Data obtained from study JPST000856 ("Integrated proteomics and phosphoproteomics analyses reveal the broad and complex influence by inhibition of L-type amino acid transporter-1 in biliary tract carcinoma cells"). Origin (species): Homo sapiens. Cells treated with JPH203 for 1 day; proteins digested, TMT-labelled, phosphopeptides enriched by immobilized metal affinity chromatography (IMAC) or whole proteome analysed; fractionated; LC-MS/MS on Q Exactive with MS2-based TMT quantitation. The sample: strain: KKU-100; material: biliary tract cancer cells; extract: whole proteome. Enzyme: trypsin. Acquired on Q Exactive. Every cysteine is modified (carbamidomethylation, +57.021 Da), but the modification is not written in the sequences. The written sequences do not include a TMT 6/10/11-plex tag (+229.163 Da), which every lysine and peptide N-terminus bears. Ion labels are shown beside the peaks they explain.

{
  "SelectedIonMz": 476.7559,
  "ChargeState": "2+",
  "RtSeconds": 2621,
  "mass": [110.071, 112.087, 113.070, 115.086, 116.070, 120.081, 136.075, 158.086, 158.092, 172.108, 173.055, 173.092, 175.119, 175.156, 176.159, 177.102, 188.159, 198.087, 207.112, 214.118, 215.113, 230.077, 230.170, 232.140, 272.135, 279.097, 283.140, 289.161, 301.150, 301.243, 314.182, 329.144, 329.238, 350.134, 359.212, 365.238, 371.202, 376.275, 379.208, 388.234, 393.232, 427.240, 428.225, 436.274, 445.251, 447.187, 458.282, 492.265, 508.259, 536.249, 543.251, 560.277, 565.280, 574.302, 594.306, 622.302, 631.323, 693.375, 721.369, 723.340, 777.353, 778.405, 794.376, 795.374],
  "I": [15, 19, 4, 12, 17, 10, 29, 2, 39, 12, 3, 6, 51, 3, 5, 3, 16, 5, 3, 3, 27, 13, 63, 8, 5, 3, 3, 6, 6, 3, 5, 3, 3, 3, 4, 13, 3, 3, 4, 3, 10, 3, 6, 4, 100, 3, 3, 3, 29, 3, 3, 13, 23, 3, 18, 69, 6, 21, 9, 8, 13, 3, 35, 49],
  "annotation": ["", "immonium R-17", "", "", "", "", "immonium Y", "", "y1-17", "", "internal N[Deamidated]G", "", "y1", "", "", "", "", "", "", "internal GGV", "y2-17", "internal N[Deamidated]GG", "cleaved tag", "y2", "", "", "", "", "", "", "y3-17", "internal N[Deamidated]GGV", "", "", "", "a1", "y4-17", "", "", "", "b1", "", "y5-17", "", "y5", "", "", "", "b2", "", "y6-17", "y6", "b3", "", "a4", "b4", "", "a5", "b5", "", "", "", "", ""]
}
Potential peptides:
- YN[Deamidated]GGVGR [very high]
PTMs: deamidation on N2
Monoisotopic mass: 951.4977 Da
Precursor mass error: -0.5 ppm
Intensity explained: 66%
Bond coverage: 6 of 6
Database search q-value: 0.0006
Source protein: Large ribosomal subunit protein uL22 (RPL17, P18621)
Taxon: Homo sapiens